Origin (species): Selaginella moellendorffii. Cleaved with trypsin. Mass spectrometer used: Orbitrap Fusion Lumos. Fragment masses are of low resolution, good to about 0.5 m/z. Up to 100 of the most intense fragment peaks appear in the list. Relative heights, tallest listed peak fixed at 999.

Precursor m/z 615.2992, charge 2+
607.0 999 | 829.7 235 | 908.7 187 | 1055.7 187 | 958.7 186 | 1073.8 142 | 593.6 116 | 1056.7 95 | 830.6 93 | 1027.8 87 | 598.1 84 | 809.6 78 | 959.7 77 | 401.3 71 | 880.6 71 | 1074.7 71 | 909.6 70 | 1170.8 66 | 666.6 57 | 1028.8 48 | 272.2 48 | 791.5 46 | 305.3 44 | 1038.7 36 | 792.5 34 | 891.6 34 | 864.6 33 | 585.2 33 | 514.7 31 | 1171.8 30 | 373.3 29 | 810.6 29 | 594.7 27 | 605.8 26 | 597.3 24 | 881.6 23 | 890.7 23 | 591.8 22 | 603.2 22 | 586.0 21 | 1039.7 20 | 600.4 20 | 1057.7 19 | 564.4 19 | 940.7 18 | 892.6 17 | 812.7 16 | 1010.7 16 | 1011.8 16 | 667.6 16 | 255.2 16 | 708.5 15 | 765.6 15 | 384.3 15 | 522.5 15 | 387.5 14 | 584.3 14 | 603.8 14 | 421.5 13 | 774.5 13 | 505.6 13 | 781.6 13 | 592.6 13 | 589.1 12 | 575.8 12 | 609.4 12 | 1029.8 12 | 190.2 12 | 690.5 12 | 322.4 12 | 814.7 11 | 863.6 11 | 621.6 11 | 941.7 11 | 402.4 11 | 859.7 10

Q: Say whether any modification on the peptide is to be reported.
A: Nope.

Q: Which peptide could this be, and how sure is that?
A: RDEYGSTVFR
Probability correct: 99%
Alternative assignments: none

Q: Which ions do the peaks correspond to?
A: 666.6 y6 | 829.7 y7 | 958.7 y8 | 1073.8 y9 | 272.2 b2 | 401.3 b3 | 809.6 b7 | 908.7 b8 | 1055.7 b9 | 791.5 b7-H2O | 890.7 b8-H2O | 891.6 b8-NH3 | 1038.7 b9-NH3 | 373.3 a3 | 880.6 a8 | 1027.8 a9 | 402.4 b3 iso1 | 667.6 y6 iso1 | 810.6 b7 iso1 | 830.6 y7 iso1 | 892.6 b8-NH3 iso1 | 909.6 b8 iso1 | 959.7 y8 iso1 | 1039.7 b9-NH3 iso1 | 1074.7 y9 iso1

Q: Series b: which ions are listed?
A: b2, b3, b7, b8 and b9.

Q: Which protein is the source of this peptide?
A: etheroleic acid synthase (CYP74K2, D8S630), residues 42 to 51; it is shared, with other genes numbering 4.

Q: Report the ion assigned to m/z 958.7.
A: The peak at m/z 958.7 is the ion y8, which here means the last 8 residues (EYGSTVFR), charge 1+.

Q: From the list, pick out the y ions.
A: y6, y7, y8 and y9.